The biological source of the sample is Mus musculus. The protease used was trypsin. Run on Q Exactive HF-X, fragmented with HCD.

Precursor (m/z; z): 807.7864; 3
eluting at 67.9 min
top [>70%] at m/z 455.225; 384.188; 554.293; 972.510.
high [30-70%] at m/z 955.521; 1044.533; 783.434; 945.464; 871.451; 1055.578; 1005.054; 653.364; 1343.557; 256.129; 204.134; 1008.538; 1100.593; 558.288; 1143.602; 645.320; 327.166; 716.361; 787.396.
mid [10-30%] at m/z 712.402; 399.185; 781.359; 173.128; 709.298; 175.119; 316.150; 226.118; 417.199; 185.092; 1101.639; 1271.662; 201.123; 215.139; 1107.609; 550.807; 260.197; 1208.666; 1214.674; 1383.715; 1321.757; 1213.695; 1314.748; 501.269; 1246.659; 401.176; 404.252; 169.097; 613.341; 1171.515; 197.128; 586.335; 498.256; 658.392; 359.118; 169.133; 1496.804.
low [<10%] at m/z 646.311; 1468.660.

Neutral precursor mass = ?
2420.337 Da; that is (m/z − 1.00728) times 3.

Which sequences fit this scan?
1) REDLVVAPAGVTLKEANEILQR - 99%

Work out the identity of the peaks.
y1 at 175.119 | internal-PAG at 226.118 | b3 at 401.176 | y9++ at 550.807 | b5 at 613.341 | y5 at 658.392 | b6 at 712.402 | b7 at 783.434 | y8 at 972.510 | b10 at 1008.538 | y9 at 1100.593 | b11 at 1107.609 | b12 at 1208.666 | y10 at 1213.695 | y11 at 1314.748 | b13 at 1321.757

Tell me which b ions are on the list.
b3, b5, b6, b7, b10, b11, b12 and b13.